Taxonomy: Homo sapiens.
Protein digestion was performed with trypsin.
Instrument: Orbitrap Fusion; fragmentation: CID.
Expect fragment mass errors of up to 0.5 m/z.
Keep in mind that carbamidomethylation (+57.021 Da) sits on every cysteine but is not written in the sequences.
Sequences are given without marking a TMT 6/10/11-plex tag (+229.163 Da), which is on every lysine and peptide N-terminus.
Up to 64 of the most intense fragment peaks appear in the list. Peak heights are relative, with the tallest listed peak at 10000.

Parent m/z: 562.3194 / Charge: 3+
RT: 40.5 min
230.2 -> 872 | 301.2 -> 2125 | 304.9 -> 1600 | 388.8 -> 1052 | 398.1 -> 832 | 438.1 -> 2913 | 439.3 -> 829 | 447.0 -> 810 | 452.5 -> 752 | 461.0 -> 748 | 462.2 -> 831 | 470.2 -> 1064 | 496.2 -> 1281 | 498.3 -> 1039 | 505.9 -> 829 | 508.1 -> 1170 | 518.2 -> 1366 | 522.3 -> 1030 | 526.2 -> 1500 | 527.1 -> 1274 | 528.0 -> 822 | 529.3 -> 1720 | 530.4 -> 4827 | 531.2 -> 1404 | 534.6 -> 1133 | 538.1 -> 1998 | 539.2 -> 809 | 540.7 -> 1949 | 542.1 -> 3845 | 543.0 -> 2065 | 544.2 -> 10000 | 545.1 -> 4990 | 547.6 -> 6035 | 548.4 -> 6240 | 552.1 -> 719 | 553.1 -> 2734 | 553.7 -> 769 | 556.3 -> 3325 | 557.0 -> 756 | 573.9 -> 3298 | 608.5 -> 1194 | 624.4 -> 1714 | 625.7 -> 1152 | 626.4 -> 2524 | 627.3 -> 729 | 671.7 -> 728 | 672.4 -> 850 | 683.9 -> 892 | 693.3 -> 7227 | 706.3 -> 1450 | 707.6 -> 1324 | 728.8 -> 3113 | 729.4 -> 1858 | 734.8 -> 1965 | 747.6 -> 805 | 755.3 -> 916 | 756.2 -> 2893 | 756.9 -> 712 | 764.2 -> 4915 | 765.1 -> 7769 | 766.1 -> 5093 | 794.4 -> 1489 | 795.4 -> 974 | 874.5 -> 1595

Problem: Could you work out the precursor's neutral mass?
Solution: Multiplying (m/z − 1.00728) by 3 gives a neutral mass of 1683.936 Da.

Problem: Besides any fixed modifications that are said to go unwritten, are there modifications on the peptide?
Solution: No modification to report.

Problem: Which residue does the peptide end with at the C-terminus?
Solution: R, arginine.

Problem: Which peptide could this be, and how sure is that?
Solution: AHTSPAPAPRPTPR 0.99

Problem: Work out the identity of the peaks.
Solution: b1 = 301.2; y7^2 or b6^2 = 398.1; y4 = 470.2; y10^2 or b9^2 = 530.4; precursor-H2O^3 = 556.3; y11^2 = 573.9; y12^2 = 624.4; y5 or b4 = 626.4; y13^2 = 693.3; b12^2 = 707.6; b13^2 = 756.2; y7 or b6 = 794.4

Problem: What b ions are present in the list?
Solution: b1, b12 and b13.

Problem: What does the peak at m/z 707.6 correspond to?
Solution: The m/z 707.6 peak is b12^2, meaning the first 12 residues (AHTSPAPAPRPT), charge 2+.